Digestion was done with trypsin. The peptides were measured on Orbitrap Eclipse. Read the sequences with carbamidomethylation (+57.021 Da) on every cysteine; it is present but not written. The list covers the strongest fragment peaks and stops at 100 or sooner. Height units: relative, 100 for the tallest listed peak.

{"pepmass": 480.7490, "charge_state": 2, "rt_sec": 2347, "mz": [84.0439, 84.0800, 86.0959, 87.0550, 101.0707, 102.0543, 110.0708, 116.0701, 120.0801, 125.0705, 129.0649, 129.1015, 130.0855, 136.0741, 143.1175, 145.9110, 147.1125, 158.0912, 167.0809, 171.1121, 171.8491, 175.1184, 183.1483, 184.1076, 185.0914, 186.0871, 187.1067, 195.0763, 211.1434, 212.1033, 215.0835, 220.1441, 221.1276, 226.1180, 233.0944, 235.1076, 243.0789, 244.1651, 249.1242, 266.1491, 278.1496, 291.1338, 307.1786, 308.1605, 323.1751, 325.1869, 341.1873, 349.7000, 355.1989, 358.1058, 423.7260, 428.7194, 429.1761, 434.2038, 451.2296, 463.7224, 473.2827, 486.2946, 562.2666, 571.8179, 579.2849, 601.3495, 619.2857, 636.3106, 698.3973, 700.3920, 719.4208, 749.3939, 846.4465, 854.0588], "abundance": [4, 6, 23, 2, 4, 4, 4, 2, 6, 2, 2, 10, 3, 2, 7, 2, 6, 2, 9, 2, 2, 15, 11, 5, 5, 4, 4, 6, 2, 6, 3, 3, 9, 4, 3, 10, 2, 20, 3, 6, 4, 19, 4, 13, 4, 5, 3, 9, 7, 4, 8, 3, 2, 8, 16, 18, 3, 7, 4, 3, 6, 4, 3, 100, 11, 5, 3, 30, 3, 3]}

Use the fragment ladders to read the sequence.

Neutral precursor mass: 959.483 Da, from m/z 480.7490 at charge 2+.

y series, read from the C-terminus, beginning at water plus a proton (19.018):
y1 175.1184: +156.1006 = R
y3 451.2296: +276.1112 = perhaps E + F (order unknown)
y4 579.2849: +128.0553 = Q
y5 636.3106: +57.0257 = G
y6 749.3939: +113.0833 = L/I
y7 846.4465: +97.0526 = P
Taking the last y ion from MH+ leaves 114.04 = N

The b ladder begins at 1.007 (a proton) and is read from the N-terminus:
b2 212.1033: +211.0960 = perhaps N + P (order unknown)
b3 325.1869: +113.0836 = L/I

Reading, N- to C-terminus: NPLGQ<gap 276.1112>R (unresolved stretches are given as masses). Leu and Ile weigh the same, so both are written L.

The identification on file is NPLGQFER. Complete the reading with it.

276.1112: FE, 276.111 by calculation
Whole peptide: calculated 959.482 Da, measured 959.483.

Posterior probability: 0.99
Explained peaks:
84.0439: imm. E-H2O
86.0959: imm. L/I
87.0550: a1
101.0707: imm. Q
102.0543: imm. E
120.0801: imm. F
143.1175: int(LG-CO)
158.0912: y1-NH3
171.1121: int(LG)
175.1184: y1
183.1483: int(PL-CO)
184.1076: a2
186.0871: int(GQ)
195.0763: b2-NH3
211.1434: int(PL)
212.1033: b2
307.1786: b3-H2O
308.1605: b3-NH3
325.1869: b3
423.7260: y7 2+
434.2038: y3-NH3
451.2296: y3
562.2666: y4-NH3
579.2849: y4
619.2857: y5-NH3
636.3106: y5
749.3939: y6
846.4465: y7